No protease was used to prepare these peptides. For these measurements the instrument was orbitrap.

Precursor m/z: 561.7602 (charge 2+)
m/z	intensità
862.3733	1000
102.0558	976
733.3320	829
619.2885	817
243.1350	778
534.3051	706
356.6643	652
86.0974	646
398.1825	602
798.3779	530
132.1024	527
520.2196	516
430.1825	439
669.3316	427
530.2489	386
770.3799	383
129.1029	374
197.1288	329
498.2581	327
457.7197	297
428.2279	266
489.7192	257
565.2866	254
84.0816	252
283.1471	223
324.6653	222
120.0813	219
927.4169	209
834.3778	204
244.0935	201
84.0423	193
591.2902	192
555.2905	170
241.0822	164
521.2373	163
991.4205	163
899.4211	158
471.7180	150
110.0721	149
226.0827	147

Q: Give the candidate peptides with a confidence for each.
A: RM(ox)SEVNEEL
Conf.: 99%

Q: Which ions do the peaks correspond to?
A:
* 86.10 = immonium L/I
* 102.06 = immonium E
* 132.10 = y1
* 243.14 = y2-H2O
* 520.22 = b4
* 555.29 = b5-CH4SO
* 591.29 = a5
* 619.29 = b5
* 669.33 = b6-CH4SO
* 733.33 = b6
* 798.38 = b7-CH4SO
* 834.38 = a7
* 862.37 = b7
* 927.42 = b8-CH4SO
* 991.42 = b8

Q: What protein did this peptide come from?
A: Structural maintenance of chromosomes protein 1B (SMC1B, Q8NDV3), residues 469 to 477.

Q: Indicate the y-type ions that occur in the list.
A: y1.